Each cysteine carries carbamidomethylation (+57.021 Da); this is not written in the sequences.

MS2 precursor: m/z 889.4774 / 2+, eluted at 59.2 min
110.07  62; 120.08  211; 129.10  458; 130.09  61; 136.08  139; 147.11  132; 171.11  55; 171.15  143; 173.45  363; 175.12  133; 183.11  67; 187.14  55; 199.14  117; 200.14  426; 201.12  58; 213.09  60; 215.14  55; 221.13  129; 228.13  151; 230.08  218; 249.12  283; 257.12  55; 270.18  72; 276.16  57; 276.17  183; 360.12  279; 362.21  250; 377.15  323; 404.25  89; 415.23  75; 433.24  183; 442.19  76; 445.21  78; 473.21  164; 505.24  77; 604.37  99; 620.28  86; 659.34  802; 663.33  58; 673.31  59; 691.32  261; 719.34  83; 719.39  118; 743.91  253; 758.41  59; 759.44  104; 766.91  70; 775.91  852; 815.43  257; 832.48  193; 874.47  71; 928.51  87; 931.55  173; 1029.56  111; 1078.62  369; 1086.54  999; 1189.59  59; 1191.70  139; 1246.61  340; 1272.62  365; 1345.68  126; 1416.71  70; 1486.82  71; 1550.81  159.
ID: NLPDM[+15.9949]IFVIDTVKEK
Confidence: almost certain, 99%
Elemental formula: C80H132N18O25S; Theoretical neutral mass: 1776.9332 Da; Explained intensity: 40%; Cleavages seen: 10 of 14; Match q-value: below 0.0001; Protein's organism: Sulfurospirillum multivorans; Precursor neutral mass: 1776.940 Da; Residues whose order the peaks leave open: N1-L2, P3-M5, T11-V12
Identified fragments: 775.91 y13²⁺ | 129.10 y1-H2O | 200.14 a2 | 1078.62 y9 | 360.12 internal-PDM[+15.9949] | 743.91 y13-CH4SO²⁺ | 120.08 immonium F | 832.48 y7 | 931.55 y8 | 473.21 internal-LPDM[+15.9949] | 1550.81 y13 | 228.13 b2 | 1191.70 y10 | 147.11 y1 | 719.39 y6 | 604.37 y5 | 404.25 y3 | 620.28 internal-PDM[+15.9949]IF | 719.34 internal-PDM[+15.9949]IFV | 1486.82 y13-CH4SO | 766.91 y13-H2O²⁺ | 130.09 y1-NH3 | 276.16 y2

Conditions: The study's record names Sulfurospirillum multivorans and Sulfurospirillum cavolei NBRC 109482. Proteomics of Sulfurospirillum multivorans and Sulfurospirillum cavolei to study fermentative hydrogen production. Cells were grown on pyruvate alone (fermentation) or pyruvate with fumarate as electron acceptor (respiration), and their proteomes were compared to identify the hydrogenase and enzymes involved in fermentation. Experimental condition: material: cells; extract: crude extract, short SDS gel cleanup. Enzyme: trypsin. These are HCD spectra acquired on Orbitrap Fusion.